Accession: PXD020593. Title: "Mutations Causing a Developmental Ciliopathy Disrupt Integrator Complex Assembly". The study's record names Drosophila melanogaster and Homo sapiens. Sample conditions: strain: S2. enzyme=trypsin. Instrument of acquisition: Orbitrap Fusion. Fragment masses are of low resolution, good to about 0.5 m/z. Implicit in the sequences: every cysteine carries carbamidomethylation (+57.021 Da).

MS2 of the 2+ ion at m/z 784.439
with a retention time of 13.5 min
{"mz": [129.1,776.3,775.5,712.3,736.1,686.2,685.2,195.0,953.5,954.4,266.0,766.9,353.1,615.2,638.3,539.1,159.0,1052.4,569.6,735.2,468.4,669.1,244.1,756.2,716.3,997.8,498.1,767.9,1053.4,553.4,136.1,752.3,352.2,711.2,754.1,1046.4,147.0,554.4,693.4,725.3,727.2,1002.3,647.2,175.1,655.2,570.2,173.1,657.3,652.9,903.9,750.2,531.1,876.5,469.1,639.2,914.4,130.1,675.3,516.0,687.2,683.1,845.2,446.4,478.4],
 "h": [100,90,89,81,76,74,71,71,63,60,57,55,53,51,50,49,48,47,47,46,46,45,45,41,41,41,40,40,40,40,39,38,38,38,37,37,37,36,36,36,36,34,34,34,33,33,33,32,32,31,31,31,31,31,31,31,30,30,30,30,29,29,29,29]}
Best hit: GHASYVGGVALRPGVK
Confidence: secure
Modified residues: none; Elemental formula: C70H114N22O19; Monoisotopic mass: 1566.8631 Da; Explained intensity: 19%; Bond coverage: 6 of 15; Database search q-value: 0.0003; From protein: SD09427p (U4-U6-60K, Q9VVI0); Protein positions: 301-316; Neutral mass: 1566.863 Da
Interpreted peaks:
* 136.1 = imm(Y)
* 147.0 = y1
* 195.0 = b2
* 266.0 = b3
* 353.1 = b4
* 498.1 = b5-H2O
* 516.0 = b5
* 615.2 = b6
* 775.5 = p-H2O++
* 953.5 = y10